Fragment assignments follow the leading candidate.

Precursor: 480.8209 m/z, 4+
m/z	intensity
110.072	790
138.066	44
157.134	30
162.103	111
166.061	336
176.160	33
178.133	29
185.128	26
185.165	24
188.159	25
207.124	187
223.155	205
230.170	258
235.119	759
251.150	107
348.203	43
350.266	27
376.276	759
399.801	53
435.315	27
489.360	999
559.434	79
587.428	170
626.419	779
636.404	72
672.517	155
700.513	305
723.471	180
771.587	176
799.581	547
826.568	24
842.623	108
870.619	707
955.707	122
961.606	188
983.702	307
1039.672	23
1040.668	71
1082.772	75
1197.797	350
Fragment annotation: 489.36 is y2, 110.07 is immonium H, 626.42 is y3, 376.28 is y1, 235.12 is internal PH, 870.62 is b4, 799.58 is b3, 1197.80 is b7, 983.70 is b5, 700.51 is b2, 230.17 is whole tag, 223.16 is internal HI-CO, 207.12 is internal PH-CO, 723.47 is y4, 771.59 is a3, 587.43 is b1, 672.52 is a2, 955.71 is a5, 842.62 is a4, 251.15 is internal HI, 559.43 is a1, 1082.77 is b6, 348.20 is internal PHI, 157.13 is internal AI-CO, 185.13 is internal AI
Possible sequences:
  (tmt)-K(tmt)LVAIVDPHIK(tmt) (0.99)
Calculated monoisotopic mass: 1919.2540 Da; Mass error: +0.2 ppm; Explained intensity: 88%; Bonds covered: 10 of 10; Measured neutral mass: 1919.254 Da

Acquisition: Sampled organism(s): Homo sapiens. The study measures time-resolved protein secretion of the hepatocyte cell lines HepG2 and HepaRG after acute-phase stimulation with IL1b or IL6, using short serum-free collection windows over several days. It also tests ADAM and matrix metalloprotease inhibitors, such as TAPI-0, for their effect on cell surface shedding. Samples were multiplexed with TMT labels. The sample: material: secretome (cell culture supernatant). Peptides were produced with trypsin as the protease. Recorded on Q Exactive.